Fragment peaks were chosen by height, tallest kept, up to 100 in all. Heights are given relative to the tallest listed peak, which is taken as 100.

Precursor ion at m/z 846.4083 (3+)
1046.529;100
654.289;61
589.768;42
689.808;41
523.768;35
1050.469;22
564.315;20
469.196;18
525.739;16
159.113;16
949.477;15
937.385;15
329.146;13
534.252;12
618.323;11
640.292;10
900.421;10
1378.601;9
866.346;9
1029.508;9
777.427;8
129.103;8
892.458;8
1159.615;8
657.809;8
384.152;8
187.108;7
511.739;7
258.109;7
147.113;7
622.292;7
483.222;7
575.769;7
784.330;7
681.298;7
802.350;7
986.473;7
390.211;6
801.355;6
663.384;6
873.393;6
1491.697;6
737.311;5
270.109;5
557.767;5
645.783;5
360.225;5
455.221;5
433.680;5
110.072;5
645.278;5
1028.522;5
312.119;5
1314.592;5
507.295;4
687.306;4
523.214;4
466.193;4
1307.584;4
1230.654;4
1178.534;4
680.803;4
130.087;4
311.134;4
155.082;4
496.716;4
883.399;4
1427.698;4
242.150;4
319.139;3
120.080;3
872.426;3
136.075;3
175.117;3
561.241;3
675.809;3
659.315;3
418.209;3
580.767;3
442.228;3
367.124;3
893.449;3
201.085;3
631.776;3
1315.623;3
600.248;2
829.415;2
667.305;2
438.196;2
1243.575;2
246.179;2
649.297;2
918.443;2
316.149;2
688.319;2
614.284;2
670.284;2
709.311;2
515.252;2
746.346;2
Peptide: SVEM[+15.9949]HHEALQEALPGDNVGFNVK (99%)
Chemical formula: C109H169N31O37S; Error: +0.6 ppm; Bond coverage: 20 of 22; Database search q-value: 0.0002; Neutral mass: 2536.203 Da
Fragment matches:
1046.53 → y10
654.29 → b11++
589.77 → b10++
689.81 → b12++
523.77 → y10++
1050.47 → b9
564.32 → y5
469.20 → b8++
525.74 → b9++
159.11 → a2
949.48 → y9
937.39 → b8
329.15 → int(QEA)
1378.60 → b12
866.35 → b7
1029.51 → y10-NH3
777.43 → y7
129.10 → y1-H2O
892.46 → y8
1159.62 → y11
384.15 → int(PGDN)
187.11 → b2
258.11 → int(QE)
147.11 → y1
483.22 → int(PGDNV)
681.30 → b12-NH3++
802.35 → b7-CH4SO
986.47 → b9-CH4SO
663.38 → y6
873.39 → b8-CH4SO
1491.70 → b13
737.31 → b6
270.11 → int(PGD)
645.78 → b11-NH3++
360.23 → y3
433.68 → b7++
110.07 → H immonium
645.28 → b11-H2O++
1028.52 → y10-H2O
507.30 → y4
1307.58 → b11
1230.65 → y12
1178.53 → b10
680.80 → b12-H2O++
130.09 → y1-NH3
311.13 → int(QEA-H2O)
155.08 → int(PG)
1427.70 → b13-CH4SO
242.15 → int(LQ)
319.14 → int(GFN)
120.08 → F immonium
418.21 → int(NVGF)
580.77 → b10-H2O++
442.23 → int(EALQ)
201.09 → int(EA)
600.25 → b5
1243.58 → b11-CH4SO
246.18 → y2
316.15 → b3
709.31 → a6
515.25 → y10-NH3++
746.35 → b13++

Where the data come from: Protease for the digest: trypsin. Fragmentation: HCD.